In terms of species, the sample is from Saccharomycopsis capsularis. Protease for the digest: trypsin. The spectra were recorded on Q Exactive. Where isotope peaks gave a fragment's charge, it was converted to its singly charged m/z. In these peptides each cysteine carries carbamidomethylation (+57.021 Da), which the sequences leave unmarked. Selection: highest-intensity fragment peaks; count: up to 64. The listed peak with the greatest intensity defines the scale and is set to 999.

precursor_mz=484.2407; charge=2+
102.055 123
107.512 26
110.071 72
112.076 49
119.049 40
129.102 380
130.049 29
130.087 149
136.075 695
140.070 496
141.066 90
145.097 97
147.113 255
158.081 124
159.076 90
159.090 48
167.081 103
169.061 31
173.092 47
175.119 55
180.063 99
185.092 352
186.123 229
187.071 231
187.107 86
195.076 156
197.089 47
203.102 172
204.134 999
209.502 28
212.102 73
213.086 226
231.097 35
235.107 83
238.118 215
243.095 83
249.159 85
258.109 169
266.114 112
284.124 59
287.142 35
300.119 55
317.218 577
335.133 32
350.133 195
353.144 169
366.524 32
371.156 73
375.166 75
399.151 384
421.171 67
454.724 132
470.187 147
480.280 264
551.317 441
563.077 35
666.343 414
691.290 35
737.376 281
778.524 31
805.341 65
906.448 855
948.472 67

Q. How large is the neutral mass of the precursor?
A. The expression (m/z − 1.00728) × 2 evaluates to 966.467 Da.

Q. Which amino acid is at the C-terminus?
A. It is lysine (K).

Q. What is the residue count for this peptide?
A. 9 residues in total.

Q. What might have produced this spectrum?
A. ETADAYLGK (almost certain)

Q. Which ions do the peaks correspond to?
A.
102.055	a1
129.102	y1-H2O
130.087	y1-NH3
136.075	immonium Y
145.097	TA-CO internal
147.113	y1
159.076	AD-CO internal
173.092	TA internal
186.123	y2-H2O
187.071	AD internal
187.107	y2-NH3
203.102	a2
204.134	y2
213.086	b2-H2O
231.097	b2
235.107	AY internal
258.109	ADA internal
284.124	b3-H2O
317.218	y3
350.133	DAY internal
399.151	b4-H2O
421.171	ADAY internal
470.187	b5-H2O
480.280	y4
551.317	y5
666.343	y6
737.376	y7